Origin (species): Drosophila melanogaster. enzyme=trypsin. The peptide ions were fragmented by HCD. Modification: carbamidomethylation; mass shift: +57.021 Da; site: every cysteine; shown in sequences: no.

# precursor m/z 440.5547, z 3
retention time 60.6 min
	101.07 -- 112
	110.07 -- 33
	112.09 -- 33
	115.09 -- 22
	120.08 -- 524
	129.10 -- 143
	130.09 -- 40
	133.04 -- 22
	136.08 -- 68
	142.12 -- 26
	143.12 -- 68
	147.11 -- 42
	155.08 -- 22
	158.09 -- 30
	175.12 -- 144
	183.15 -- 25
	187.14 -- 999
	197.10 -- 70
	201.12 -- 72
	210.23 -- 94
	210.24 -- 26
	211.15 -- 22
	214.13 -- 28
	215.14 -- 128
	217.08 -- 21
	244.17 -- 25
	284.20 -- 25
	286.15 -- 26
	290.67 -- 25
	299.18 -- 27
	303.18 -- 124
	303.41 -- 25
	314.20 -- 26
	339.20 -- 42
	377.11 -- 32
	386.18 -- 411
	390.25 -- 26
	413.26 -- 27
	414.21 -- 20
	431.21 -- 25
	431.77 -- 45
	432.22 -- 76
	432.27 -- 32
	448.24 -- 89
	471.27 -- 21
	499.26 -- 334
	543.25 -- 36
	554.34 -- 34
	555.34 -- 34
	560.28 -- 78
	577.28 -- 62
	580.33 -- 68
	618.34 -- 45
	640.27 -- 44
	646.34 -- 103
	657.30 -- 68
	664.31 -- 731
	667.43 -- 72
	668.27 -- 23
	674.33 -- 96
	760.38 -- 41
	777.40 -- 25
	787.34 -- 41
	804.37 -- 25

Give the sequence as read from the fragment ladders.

From precursor m/z 440.5547 and charge 3+, the neutral mass comes to 1318.642 Da.

The y series goes from the C-terminus, and its starting value is water plus a proton (19.018):
y1 175.12: +156.10 = R
y2 303.18: +128.06 = Q
y3 432.22: +129.04 = E
y4 560.28: +128.06 = Q
y5 674.33: +114.05 = N
Interval from the last y ion to the full peptide (MH+): 645.32 = an unassigned stretch

Reading from the N-terminal end, the b series starts at a proton (1.007):
b? 386.18: +385.17 = an unassigned stretch
b? 499.26: +113.08 = L/I
b? 646.34: +147.08 = F
b? 760.38: +114.04 = N

Putting the steps together: <385.17>LFNQEQR. This is not a full sequence. I and L are not distinguished.

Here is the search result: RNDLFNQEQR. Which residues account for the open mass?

RND accounts for the 385.17 gap (calc. 385.171).
Its calculated mass is 1318.638 Da, and the precursor gives 1318.642.

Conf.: 99%
Labelled peaks:
m/z 120.08: immonium F
m/z 386.18: b_3
m/z 499.26: b_4
m/z 175.12: y_1
m/z 303.18: y_2
m/z 101.07: immonium Q
m/z 646.34: b_5
m/z 674.33: y_5
m/z 560.28: y_4
m/z 432.22: y_3
m/z 657.30: y_5-NH3
m/z 618.34: a_5
m/z 760.38: b_6
m/z 543.25: y_4-NH3
m/z 112.09: immonium R-NH3
m/z 158.09: y_1-NH3
m/z 286.15: y_2-NH3
m/z 804.37: y_6-NH3
m/z 471.27: a_4
m/z 414.21: y_3-H2O